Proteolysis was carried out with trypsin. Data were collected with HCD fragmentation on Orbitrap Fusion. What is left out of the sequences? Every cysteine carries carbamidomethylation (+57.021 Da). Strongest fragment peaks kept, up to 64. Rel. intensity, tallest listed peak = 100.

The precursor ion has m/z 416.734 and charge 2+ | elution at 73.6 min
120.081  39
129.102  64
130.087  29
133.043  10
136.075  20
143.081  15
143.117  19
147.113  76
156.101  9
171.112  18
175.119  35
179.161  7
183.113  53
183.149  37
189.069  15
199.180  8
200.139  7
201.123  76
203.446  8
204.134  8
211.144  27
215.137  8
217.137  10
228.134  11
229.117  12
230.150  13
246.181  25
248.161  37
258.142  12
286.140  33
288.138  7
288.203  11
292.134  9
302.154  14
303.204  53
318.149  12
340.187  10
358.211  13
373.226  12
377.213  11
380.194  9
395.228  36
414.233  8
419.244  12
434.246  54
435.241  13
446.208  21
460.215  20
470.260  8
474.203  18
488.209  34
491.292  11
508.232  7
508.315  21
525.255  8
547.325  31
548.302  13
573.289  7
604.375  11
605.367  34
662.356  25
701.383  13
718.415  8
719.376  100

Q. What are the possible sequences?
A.
1. LGDIMGVK - 99%

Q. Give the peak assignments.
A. 719.376 is y7+; 147.113 is y1+; 129.102 is y1-H2O+; 434.246 is y4+; 303.204 is y3+; 286.140 is b3+; 547.325 is y5+; 130.087 is y1-NH3+; 662.356 is y6+; 246.181 is y2+; 143.117 is a2+; 171.112 is b2+; 302.154 is internal IMG; 258.142 is a3+; 288.138 is internal MGV

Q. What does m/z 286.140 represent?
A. The peak at m/z 286.140 is b3+: the first 3 residues (LGD), charge 1+.

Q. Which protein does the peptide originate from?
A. Pre-mRNA-splicing factor ATP-dependent RNA helicase PRP16 (DHX38, Q92620), residues 475 to 482.